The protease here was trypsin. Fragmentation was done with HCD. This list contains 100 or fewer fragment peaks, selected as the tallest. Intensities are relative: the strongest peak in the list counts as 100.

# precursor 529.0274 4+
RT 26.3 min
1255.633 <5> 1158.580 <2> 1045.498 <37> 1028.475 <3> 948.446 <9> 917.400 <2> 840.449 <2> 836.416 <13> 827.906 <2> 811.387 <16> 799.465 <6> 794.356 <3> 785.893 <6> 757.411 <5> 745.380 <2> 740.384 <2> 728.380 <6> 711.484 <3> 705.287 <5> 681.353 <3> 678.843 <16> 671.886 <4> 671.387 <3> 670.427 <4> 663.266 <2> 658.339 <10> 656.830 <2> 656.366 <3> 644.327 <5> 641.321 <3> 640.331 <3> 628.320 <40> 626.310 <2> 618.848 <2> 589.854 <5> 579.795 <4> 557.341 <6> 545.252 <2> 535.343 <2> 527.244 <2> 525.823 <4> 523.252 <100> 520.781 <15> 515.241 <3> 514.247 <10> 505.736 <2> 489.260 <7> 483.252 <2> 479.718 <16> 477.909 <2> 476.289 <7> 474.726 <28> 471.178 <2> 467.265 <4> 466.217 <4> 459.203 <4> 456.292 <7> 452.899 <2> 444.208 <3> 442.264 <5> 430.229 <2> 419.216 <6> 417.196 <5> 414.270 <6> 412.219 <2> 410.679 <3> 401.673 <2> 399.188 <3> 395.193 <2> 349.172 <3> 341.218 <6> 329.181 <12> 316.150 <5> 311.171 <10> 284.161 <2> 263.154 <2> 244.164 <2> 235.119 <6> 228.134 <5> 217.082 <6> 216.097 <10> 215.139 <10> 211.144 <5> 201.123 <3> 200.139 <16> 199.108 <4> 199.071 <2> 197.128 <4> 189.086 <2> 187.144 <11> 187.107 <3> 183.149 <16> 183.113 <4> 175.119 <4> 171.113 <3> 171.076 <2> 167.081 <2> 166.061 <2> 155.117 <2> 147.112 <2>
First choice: ITNITDVTPIPHN(-nh3)GC(cam)RPPK [fair, 70%]
Assignments: 147.112 = y1, 171.113 = y3²⁺, 183.113 = internal VT-H2O, 183.149 = internal PI-CO, 187.144 = a2, 189.086 = internal TD-CO, 197.128 = b2-H2O, 199.071 = internal TD-H2O, 199.108 = internal TP, 200.139 = internal NI-CO, 201.123 = internal VT, 211.144 = internal PI, 215.139 = b2, 216.097 = internal TN, 217.082 = internal TD, 228.134 = internal NI, 235.119 = internal PH, 244.164 = y2, 311.171 = b3-H2O, 316.150 = internal TDV, 329.181 = b3, 341.218 = y3, 349.172 = y9³⁺, 414.270 = a4, 417.196 = internal TDVT, 419.216 = y11³⁺, 430.229 = internal TNIT, 442.264 = b4, 444.208 = internal NITD, 452.899 = y12³⁺, 466.217 = y8-NH3²⁺, 471.178 = internal N(-nh3)GC(cam)R, 474.726 = y8²⁺, 523.252 = y9²⁺, 579.795 = y10²⁺, 628.320 = y11²⁺, 640.331 = b6-H2O, 658.339 = b6, 678.843 = y12²⁺, 705.287 = internal PHN(-nh3)GC(cam)R, 728.380 = y13²⁺, 740.384 = b7-NH3, 757.411 = b7, 785.893 = y14²⁺, 794.356 = y7-NH3, 811.387 = y7, 827.906 = y15-NH3²⁺, 836.416 = y15²⁺, 840.449 = b8-H2O, 948.446 = y8, 1028.475 = y9-NH3, 1045.498 = y9, 1158.580 = y10, 1255.633 = y11